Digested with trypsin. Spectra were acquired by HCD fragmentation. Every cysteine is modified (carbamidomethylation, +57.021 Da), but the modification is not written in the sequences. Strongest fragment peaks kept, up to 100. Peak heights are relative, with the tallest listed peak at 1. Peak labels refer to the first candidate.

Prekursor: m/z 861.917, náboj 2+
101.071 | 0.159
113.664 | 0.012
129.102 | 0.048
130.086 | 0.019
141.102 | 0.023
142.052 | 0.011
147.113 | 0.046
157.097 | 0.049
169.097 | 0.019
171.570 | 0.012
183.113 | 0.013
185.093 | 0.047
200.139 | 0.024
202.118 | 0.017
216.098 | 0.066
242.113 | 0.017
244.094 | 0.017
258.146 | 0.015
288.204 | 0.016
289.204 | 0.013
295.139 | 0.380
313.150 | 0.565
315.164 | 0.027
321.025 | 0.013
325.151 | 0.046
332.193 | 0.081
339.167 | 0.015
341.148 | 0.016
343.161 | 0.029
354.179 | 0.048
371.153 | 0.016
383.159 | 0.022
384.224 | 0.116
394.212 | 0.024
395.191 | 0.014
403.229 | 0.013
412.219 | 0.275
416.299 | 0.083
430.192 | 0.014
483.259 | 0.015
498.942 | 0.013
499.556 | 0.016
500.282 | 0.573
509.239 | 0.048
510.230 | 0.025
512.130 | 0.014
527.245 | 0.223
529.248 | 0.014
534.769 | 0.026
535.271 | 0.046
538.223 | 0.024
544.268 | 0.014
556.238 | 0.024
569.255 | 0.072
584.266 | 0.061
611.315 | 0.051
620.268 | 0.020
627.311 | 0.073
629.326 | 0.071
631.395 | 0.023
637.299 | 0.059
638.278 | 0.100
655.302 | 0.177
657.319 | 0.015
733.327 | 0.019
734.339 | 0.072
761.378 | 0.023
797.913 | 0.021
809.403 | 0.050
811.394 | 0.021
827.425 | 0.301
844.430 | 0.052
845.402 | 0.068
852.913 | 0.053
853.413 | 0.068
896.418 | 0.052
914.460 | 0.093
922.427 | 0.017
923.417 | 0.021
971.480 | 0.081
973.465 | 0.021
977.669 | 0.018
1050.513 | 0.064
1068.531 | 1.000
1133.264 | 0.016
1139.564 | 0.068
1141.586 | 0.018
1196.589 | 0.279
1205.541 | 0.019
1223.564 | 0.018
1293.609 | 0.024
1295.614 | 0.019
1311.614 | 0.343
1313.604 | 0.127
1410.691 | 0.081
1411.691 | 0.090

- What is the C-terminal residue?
  The residue is lysine (K).

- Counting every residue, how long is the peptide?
  It contains 18 residues.

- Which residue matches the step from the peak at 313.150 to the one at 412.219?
  That is a gap of 99.069, so it matches valine (V) (residue mass 99.068).

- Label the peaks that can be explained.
  immonium Q (101.071) | y1-H2O (129.102) | y1-NH3 (130.086) | internal-AP-CO (141.102) | y1 (147.113) | a2 (157.097) | internal-AP (169.097) | b2 (185.093) | internal-SQ (216.098) | internal-PGS (242.113) | internal-N(deam)GA (244.094) | y2-NH3 (258.146) | b3-H2O (295.139) | b3 (313.150) | y3-NH3 (315.164) | y3 (332.193) | internal-PGSP (339.167) | internal-QVN(deam) (343.161) | internal-PAGQ (354.179) | a4 (384.224) | b4-H2O (394.212) | b4-NH3 (395.191) | y4 (403.229) | b4 (412.219) | internal-SQVN(deam) (430.192) | y5-NH3 (483.259) | y5 (500.282) | b5-H2O (509.239) | b5 (527.245) | y11++ (534.769) | internal-PGSPTE (569.255) | b6 (584.266) | y6-H2O (611.315) | a7 (627.311) | y6 (629.326) | b7-H2O (637.299) | b7-NH3 (638.278) | b7 (655.302) | b8-H2O (734.339) | y8 (827.425) | parent-H2O++ (852.913) | parent-NH3++ (853.413) | b10 (896.418) | y9 (914.460) | y10 (971.480) | y11-H2O (1050.513) | y11 (1068.531) | y12 (1139.564) | y13 (1196.589) | b13-H2O (1205.541) | b13 (1223.564) | y14-H2O (1293.609) | y14 (1311.614) | y15 (1410.691) | y15 13C (1411.691)

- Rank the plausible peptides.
  PSQVN(deam)GAPGSPTEPAGQK
ID confidence: almost certain